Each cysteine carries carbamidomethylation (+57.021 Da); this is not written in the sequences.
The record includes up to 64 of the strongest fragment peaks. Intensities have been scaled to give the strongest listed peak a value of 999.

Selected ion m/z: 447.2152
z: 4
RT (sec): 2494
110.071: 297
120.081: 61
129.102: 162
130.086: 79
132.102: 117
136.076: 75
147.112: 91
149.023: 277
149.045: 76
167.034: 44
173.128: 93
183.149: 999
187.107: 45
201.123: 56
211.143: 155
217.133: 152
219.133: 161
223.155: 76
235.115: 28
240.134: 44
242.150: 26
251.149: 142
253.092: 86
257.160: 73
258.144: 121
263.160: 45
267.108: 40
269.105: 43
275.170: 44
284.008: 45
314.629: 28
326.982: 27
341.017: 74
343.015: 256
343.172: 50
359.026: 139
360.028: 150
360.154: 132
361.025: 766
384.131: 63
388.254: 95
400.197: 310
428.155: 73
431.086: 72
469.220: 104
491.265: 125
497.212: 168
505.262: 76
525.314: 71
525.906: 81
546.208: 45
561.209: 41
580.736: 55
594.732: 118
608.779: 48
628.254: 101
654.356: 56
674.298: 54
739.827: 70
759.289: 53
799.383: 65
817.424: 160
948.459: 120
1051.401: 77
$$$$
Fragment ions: 147.112 [y1 +K] | 275.170 [y2 +Q] | 388.254 [y3 +L] | 525.314 [y4 +H] | 263.160 [y4^2] | 654.356 [y5 +E] | 817.424 [y6 +Y] | 948.459 [y7 +M] | 608.779 [y9^2 +HM] | 739.827 [y11^2 +FD] | 525.906 [y12^3 +P] | 211.143 [b2 +PI] | 129.102 [y1-H2O] | 130.086 [y1-NH3] | 257.160 [y2-H2O] | 258.144 [y2-NH3] | 183.149 [a2] | 360.154 [int. PFD] | 384.131 [int. DHM] | 497.212 [int. PFDH] | 561.209 [int. MYEH] | 628.254 [int. PFDHM] | 759.289 [int. PFDHMM] | 110.071 [Imm-H] | 120.081 [Imm-F] | 136.076 [Imm-Y]
Rank 1: PIPFDHMMYEHLQK (99%)
Mods: none; Elemental formula: C82H120N20O21S2; Monoisotopic mass: 1784.8378 Da; Error: -3.4 ppm; Matched intensity: 45%; Protein: Apoptosis-stimulating of p53 protein 1 (PPP1R13B, Q96KQ4)

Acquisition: Sample source (organism): Homo sapiens. Protein cleavage by trypsin. Fragment ions were generated by HCD.